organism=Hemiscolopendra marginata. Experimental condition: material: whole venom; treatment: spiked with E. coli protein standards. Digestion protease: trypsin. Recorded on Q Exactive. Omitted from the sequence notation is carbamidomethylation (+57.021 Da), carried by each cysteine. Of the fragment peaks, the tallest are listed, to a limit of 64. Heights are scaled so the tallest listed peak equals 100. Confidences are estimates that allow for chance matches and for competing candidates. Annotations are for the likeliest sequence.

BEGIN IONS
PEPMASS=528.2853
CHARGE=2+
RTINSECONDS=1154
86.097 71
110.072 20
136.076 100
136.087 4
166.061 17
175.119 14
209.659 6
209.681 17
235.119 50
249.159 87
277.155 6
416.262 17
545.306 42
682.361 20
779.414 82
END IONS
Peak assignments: 175.119 is y1 +R | 416.262 is y3 +LQ | 545.306 is y4 +E | 682.361 is y5 +H | 779.414 is y6 +P | 277.155 is b2 +YI | 249.159 is a2 | 235.119 is int PH | 86.097 is immonium L/I | 110.072 is immonium H | 136.076 is immonium Y
Best hit: YIPHELQR
How sure: firm
Elemental formula: C48H74N14O13
Mass error: +0.1 ppm
Bond coverage: 5 of 7
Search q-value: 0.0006
From protein: Venom protein (A0A646QDA2)
Location: 28-35